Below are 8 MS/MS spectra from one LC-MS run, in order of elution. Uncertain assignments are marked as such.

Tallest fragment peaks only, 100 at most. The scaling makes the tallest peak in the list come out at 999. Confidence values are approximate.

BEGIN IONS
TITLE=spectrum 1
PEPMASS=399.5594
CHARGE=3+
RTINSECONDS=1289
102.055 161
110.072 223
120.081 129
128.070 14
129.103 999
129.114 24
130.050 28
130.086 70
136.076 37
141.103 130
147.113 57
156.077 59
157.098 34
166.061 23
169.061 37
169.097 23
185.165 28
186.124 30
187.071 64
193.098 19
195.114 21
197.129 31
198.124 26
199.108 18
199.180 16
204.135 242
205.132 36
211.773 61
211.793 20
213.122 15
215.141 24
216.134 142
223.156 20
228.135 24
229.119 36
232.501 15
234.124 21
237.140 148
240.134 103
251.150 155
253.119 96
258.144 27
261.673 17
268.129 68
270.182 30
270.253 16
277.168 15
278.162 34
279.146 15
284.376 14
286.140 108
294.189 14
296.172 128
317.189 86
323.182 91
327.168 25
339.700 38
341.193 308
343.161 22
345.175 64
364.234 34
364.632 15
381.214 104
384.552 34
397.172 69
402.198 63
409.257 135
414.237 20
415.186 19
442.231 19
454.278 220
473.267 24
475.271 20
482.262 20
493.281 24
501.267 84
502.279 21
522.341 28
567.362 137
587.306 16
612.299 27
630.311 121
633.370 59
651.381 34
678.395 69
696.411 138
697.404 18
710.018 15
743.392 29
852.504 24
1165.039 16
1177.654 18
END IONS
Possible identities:
1. SKEGVEILH(cam)K: medium, 75%
2. another sequence or form: very low, 25%
Identified fragments: 102.055 (immonium E); 110.072 (immonium H); 129.103 (y1-H2O+); 130.086 (y1-NH3+); 147.113 (y1+); 198.124 (b2-H2O+); 199.108 (b2-NH3+); 216.134 (b2+); 268.129 (int EGV-H2O); 286.140 (int EGV); 323.182 (y2-H2O+); 327.168 (b3-H2O+); 339.700 (y5-H2O++); 341.193 (y2+); 345.175 (b3+); 402.198 (b4+); 414.237 (int KEGV); 454.278 (y3+); 482.262 (y8-H2O++); 501.267 (b5+); 567.362 (y4+); 612.299 (b6-H2O+); 630.311 (b6+); 678.395 (y5-H2O+); 696.411 (y5+); 743.392 (b7+); 852.504 (y7+)

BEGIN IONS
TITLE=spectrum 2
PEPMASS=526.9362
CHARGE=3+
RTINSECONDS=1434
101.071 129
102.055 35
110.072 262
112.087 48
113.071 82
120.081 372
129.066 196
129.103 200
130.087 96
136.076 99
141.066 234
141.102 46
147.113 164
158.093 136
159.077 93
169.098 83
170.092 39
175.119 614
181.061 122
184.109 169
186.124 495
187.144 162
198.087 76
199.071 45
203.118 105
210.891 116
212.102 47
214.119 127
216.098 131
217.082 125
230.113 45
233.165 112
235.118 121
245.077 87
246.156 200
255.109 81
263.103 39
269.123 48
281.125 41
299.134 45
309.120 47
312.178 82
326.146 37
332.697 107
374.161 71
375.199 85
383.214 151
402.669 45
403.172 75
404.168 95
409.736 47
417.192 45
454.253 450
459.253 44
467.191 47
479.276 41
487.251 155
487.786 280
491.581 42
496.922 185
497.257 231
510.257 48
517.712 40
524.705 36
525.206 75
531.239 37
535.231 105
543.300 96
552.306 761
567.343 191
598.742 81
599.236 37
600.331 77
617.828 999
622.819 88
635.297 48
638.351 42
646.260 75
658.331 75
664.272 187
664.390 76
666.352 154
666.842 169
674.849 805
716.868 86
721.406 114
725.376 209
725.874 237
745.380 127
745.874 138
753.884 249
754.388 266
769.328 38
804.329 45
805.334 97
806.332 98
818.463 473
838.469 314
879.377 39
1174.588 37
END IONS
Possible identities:
1. AGTNMERPGPLAAHR via the M+1 peak: high, 99%
Elemental formula: C65H108N24O20S
Backbone bonds with an ion: 14 of 14
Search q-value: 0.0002
Identified fragments: 101.071 (a2+); 102.055 (immonium E); 110.072 (immonium H); 112.087 (immonium R-NH3); 129.066 (b2+); 141.066 (int GT-H2O); 158.093 (y1-NH3+); 159.077 (int GT); 175.119 (y1+); 198.087 (int TN-H2O); 212.102 (b3-H2O+); 216.098 (int TN); 230.113 (b3+); 312.178 (y2+); 326.146 (b4-H2O+); 332.697 (y6++); 383.214 (y3+); 409.736 (y8++); 417.192 (int MER); 454.253 (y4+); 479.276 (y9-NH3++); 487.786 (y9++); 531.239 (int NMER); 543.300 (y10-H2O++); 552.306 (y10++); 567.343 (y5+); 617.828 (y11++); 664.390 (y6+); 674.849 (y12++); 721.406 (y7+); 725.376 (y13++); 725.874 (y13++ 13C); 753.884 (y14++); 754.388 (y14++ 13C); 818.463 (y8+)

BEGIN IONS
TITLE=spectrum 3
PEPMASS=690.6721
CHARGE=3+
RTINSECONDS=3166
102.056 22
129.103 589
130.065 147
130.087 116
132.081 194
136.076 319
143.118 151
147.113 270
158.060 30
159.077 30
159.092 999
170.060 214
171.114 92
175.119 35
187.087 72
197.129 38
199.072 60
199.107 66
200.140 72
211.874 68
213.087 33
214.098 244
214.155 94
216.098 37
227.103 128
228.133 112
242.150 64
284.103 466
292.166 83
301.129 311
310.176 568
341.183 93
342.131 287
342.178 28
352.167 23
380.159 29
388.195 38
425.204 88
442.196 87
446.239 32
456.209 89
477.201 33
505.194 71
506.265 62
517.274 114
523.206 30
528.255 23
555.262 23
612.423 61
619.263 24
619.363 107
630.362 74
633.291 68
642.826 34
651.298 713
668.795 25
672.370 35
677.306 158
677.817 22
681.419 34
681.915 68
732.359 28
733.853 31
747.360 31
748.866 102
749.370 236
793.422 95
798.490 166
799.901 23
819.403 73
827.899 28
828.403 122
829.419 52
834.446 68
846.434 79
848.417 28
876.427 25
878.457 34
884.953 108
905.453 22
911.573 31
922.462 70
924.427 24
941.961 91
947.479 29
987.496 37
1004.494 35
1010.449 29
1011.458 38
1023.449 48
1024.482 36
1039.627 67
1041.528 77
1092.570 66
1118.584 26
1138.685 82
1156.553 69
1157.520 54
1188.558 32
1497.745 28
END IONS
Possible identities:
1. WNLGTPDKDYKVPEDYK via the M+2 peak: high, 99%
Elemental formula: C95H138N22O30
Backbone bonds with an ion: 11 of 16
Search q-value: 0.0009
Identified fragments: 102.056 (immonium E); 129.103 (y1-H2O+); 130.087 (y1-NH3+); 136.076 (immonium Y); 143.118 (int LG-CO); 147.113 (y1+); 159.077 (int GT); 159.092 (immonium W); 171.114 (int LG); 197.129 (int VP); 199.107 (int TP); 200.140 (int NL-CO); 213.087 (int PD); 227.103 (int PE); 228.133 (int NL); 284.103 (b2-NH3+); 292.166 (y2-H2O+); 301.129 (b2+); 310.176 (y2+); 341.183 (int PDK); 342.131 (int PED); 425.204 (y3+); 456.209 (int PDKD); 505.194 (int PEDY); 555.262 (b5-NH3+); 633.291 (y5-H2O+); 642.826 (y10++); 651.298 (y5+); 732.359 (y6-H2O+); 748.866 (y12++); 749.370 (b13-NH3++); 827.899 (y14++); 828.403 (y14++ 13C); 878.457 (y7+); 1010.449 (b9-NH3+); 1011.458 (b9-NH3+ 13C); 1041.528 (y8+); 1156.553 (y9+); 1497.745 (b13-NH3+)

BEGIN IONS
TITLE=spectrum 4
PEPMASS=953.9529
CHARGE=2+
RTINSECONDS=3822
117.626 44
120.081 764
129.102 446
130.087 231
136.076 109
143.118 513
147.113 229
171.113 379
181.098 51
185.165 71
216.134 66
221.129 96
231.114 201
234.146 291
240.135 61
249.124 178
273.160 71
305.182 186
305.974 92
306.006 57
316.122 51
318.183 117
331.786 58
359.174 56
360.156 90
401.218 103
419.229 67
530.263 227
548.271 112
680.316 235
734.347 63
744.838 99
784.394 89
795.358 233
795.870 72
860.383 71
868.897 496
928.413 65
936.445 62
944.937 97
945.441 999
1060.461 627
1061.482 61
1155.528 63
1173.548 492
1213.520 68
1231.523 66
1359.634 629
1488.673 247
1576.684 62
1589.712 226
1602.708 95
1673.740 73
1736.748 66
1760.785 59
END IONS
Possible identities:
1. AVFTEWLDSRND(-h2o)GEASK: low, 60%
2. AVFTEWLDSRNDGE(-h2o)ASK: very low, 15%
3. AVFTEWLDS(-h2o)RNDGEASK: very low, 10%
Too few site-determining ions to place the modification firmly.
Identified fragments (top candidate): 120.081 (immonium F); 129.102 (y1-H2O+); 130.087 (y1-NH3+); 143.118 (a2+); 147.113 (y1+); 171.113 (b2+); 216.134 (y2-H2O+); 221.129 (int FT-CO); 231.114 (int FT-H2O); 234.146 (y2+); 249.124 (int FT); 305.182 (y3+); 318.183 (b3+); 401.218 (b4-H2O+); 419.229 (b4+); 530.263 (b5-H2O+); 548.271 (b5+); 680.316 (y12++); 734.347 (b6+); 744.838 (y13++); 795.358 (y14++); 860.383 (y15-NH3++); 868.897 (y15++); 928.413 (y9-NH3+); 944.937 (p-H2O++); 945.441 (y9+); 1060.461 (y10+); 1155.528 (y11-H2O+); 1173.548 (y11+); 1359.634 (y12+); 1488.673 (y13+); 1589.712 (y14+); 1602.708 (b14+); 1673.740 (b15+); 1760.785 (b16+)

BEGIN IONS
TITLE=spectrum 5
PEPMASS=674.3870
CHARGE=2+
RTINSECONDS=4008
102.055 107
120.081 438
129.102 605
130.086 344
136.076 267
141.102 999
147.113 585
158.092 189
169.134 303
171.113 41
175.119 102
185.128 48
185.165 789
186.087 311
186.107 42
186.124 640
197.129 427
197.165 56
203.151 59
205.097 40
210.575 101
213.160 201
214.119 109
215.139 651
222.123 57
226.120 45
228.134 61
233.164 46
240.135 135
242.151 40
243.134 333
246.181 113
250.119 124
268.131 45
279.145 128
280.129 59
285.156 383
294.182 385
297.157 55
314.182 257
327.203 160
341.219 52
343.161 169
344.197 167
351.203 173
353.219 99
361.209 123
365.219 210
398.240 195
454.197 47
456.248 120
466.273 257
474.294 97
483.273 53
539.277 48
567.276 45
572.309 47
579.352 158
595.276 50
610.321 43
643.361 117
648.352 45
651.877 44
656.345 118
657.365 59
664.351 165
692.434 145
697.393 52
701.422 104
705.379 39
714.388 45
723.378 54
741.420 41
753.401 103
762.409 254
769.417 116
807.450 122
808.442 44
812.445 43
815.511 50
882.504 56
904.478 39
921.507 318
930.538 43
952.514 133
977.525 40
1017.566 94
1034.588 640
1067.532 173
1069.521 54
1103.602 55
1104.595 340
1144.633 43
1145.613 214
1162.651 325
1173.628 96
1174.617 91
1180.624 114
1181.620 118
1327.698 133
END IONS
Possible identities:
1. (cam)-KQINDILTAFK: low, 60%
2. K(cam)QINDILTAFK: very low, 25%
Too few site-determining ions to place the modification firmly.
Identified fragments (top candidate): 120.081 (immonium F); 129.102 (y1-H2O+); 130.086 (y1-NH3+); 147.113 (y1+); 186.124 (b1+); 294.182 (y2+); 297.157 (b2-NH3+); 314.182 (b2+); 343.161 (int IND); 365.219 (y3+); 456.248 (int INDI); 466.273 (y4+); 483.273 (b8-H2O++); 579.352 (y5+); 656.345 (b5+); 692.434 (y6+); 769.417 (b6+); 882.504 (b7+); 904.478 (y8-NH3+); 921.507 (y8+); 1017.566 (y9-NH3+); 1034.588 (y9+); 1144.633 (y10-H2O+); 1145.613 (y10-NH3+); 1162.651 (y10+)

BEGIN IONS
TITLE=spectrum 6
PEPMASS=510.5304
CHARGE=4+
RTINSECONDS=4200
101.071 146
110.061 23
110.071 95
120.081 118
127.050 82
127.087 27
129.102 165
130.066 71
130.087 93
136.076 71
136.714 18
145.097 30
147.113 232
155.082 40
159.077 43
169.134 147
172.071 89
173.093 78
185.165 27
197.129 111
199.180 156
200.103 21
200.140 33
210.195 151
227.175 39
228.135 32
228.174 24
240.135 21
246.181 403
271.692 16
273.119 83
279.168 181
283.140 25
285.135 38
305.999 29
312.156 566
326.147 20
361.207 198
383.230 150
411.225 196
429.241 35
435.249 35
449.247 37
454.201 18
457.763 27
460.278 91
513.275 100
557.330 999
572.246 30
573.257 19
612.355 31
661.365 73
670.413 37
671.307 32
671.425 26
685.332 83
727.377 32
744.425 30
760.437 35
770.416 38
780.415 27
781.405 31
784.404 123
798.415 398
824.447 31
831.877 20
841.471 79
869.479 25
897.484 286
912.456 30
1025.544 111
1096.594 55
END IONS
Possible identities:
1. ILFHTDAVQATGNIPVDVK via the M+1 peak: high, 99%
Elemental formula: C92H148N24O28
Backbone bonds with an ion: 13 of 18
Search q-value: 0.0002
Identified fragments: 101.071 (immonium Q); 110.071 (immonium H); 120.081 (immonium F); 129.102 (y1-H2O+); 130.087 (y1-NH3+); 145.097 (int AT-CO); 147.113 (y1+); 155.082 (int AT-H2O); 159.077 (int TG); 169.134 (int PV-CO); 172.071 (int GN); 173.093 (int AT); 197.129 (int PV); 199.180 (a2+); 200.103 (int QA); 200.140 (int VQ-CO); 227.175 (b2+); 228.135 (int VQ); 246.181 (y2+); 273.119 (int TGN); 279.168 (y5++); 285.135 (int FH); 312.156 (int PVD); 361.207 (y3+); 411.225 (int PVDV); 449.247 (b8++); 460.278 (y4+); 513.275 (b9++); 557.330 (y5+); 612.355 (b5+); 670.413 (y6+); 727.377 (b6+); 770.416 (a7+); 780.415 (b7-H2O+); 781.405 (b15-NH3++); 798.415 (b7+); 824.447 (y8-NH3+); 841.471 (y8+); 897.484 (b8+); 1025.544 (b9+)

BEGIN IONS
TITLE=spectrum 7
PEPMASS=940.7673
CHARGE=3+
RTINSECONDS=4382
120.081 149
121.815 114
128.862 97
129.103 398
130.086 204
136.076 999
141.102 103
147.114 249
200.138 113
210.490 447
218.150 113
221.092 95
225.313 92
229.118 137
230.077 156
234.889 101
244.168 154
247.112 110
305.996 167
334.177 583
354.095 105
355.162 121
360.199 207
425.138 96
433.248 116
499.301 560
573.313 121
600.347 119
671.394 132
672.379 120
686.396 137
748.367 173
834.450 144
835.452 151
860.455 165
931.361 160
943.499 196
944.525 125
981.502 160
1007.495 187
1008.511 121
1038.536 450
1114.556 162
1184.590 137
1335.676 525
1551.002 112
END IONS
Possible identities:
1. EFNKDNETVM(ox)VC(cam)PAEGFYATPGLGR via the M+2 peak: fairly high, 85%
2. another sequence or form: very low, 15%
Elemental formula: C122H184N32O41S2
Backbone bonds with an ion: 8 of 24
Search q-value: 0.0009
Identified fragments: 120.081 (immonium F); 136.076 (immonium Y); 355.162 (int PAEG); 499.301 (y5+); 600.347 (y6+); 671.394 (y7+); 748.367 (y14++); 834.450 (y8+); 835.452 (y8+ 13C); 981.502 (y9+); 1038.536 (y10+); 1335.676 (y13+)

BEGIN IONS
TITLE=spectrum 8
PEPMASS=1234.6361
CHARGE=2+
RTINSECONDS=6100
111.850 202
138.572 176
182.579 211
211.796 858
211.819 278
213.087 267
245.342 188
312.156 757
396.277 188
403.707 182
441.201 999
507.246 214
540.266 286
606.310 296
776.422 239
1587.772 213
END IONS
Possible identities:
1. (+26)-EGVEVNPIDGTELTVLGLVGDTSK: low, 40%
2. another sequence or form: low, 60%
Identified fragments: 213.087 (b2+); 312.156 (b3+); 441.201 (b4+); 507.246 (y5+); 540.266 (b5+); 606.310 (y6+); 776.422 (y8+)

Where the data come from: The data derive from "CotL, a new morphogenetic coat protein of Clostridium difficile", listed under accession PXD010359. The sample material stems from Clostridioides difficile 630. Spore protein pellets in 8 M urea/100 mM NH4HCO3, sonicated, reduced (TCEP), alkylated (iodoacetamide), digested with Lys-C then trypsin, C18 desalted; nLC-1000 coupled to Q Exactive HF, DDA. The sample: strain: 630; material: spores; extract: total spore proteins, urea 8 M. The protein sample was treated with trypsin for digestion. MS/MS on Q Exactive HF, fragmentation by HCD.